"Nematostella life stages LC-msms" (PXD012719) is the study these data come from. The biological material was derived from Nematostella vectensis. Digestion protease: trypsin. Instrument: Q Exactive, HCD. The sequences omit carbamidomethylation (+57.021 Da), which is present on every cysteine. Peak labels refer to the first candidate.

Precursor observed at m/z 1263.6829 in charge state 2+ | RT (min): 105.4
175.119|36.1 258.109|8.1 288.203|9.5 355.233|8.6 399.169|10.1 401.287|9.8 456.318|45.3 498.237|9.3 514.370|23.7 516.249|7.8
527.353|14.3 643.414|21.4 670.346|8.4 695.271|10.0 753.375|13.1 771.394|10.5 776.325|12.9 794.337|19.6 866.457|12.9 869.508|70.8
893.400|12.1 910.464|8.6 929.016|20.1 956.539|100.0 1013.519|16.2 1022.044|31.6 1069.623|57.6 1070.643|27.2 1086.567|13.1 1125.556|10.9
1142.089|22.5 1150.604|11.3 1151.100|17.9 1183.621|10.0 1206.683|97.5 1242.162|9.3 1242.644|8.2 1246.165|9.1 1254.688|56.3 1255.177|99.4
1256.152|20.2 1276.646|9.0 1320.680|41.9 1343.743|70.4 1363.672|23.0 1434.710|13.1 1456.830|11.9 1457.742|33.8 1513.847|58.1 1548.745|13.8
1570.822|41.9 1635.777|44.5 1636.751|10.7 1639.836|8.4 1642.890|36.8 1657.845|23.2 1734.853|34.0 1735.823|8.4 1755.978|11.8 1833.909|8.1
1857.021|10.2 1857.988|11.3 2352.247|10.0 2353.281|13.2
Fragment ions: y1 (175.119) | y2 (288.203) | y3 (401.287) | y4 (514.370) | y5 (643.414) | y7 (869.508) | y8 (956.539) | y9 (1069.623) | y10 (1206.683) | y11 (1343.743) | y12 (1456.830) | y13 (1513.847) | y14 (1642.890) | y15 (1755.978) | y16 (1857.021) | y16++ (929.016) | y18++ (1022.044) | y19++ (1086.567) | y20++ (1150.604) | b3 (355.233) | b6 (670.346) | b7 (771.394) | b9 (1013.519) | b11 (1183.621) | b12 (1320.680) | b13 (1457.742) | b14 (1570.822) | b15 (1657.845) | b21 (2352.247) | y20-NH3++ (1142.089) | b7-H2O (753.375) | b8-H2O (866.457) | b15-H2O (1639.836) | precursor-H2O++ (1254.688) | precursor-NH3++ (1255.177) | int(QE) (258.109) | y20++ M+1 (1151.100)
Assignment: LLQEGETIEGLHHLSPEELLLR
Estimated probability: 99%
PTMs: none
Theoretical neutral mass: 2525.3490 Da
Mass error: +0.9 ppm
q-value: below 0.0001
Source protein: Uncharacterized protein (NEMVEDRAFT_v1g167354, A7S7E1)
Stretches of unproven order: G5-E6, P16-E17